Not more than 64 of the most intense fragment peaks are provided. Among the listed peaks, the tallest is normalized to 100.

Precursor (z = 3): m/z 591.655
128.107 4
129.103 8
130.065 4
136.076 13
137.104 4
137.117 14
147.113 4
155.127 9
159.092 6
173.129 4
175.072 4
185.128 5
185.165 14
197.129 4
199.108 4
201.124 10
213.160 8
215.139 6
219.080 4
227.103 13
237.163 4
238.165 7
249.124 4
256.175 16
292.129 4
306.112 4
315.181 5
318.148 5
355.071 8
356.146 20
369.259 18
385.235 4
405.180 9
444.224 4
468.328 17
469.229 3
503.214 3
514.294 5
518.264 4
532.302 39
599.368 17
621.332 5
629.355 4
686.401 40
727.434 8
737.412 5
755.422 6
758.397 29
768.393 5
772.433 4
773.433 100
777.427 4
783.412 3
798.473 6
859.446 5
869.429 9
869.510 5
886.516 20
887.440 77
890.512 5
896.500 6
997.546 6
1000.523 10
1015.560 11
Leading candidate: K[Label:13C(6)15N(2)]TFFPEEISSMVLTK[Label:13C(6)15N(2)] (confidence 99%)
Cleavages seen: 13 of 14; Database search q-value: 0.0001; Protein's organism: Drosophila melanogaster; Measured neutral mass: 1771.943 Da; Order taken from the database: K1-T2
Annotation:
mz,ion
155.127,y1
256.175,y2
369.259,y3
468.328,y4
599.368,y5
686.401,y6
773.433,y7
886.516,y8
1015.560,y9
621.332,y11++
768.393,y13++
238.165,b2
385.235,b3
532.302,b4
629.355,b5
315.181,b5++
758.397,b6
887.440,b7
444.224,b7++
1000.523,b8
137.117,y1-H2O
755.422,y7-H2O
997.546,y9-H2O
514.294,b4-H2O
869.429,b7-H2O
859.446,a7
173.129,int(IS-CO)
175.072,int(SS)
185.165,int(VL-CO)
197.129,int(LT-H2O)
199.108,int(PE-CO)
201.124,int(IS)
213.160,int(VL)
215.139,int(LT)
219.080,int(SM)
227.103,int(PE)
249.124,int(TF)
306.112,int(SSM)
318.148,int(SMV)
356.146,int(PEE)
405.180,int(SSMV)
469.229,int(PEEI)
503.214,int(FPEE)

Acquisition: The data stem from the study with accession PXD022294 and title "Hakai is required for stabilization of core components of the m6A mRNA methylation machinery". Biological source: Drosophila melanogaster. The sample: strain: S2R+; material: cells; silac mix: Hakai knockdown (heavy) vs lacZ control knockdown (light), forward. The digest was prepared with trypsin. MS2 spectra: HCD, acquired on Q Exactive Plus.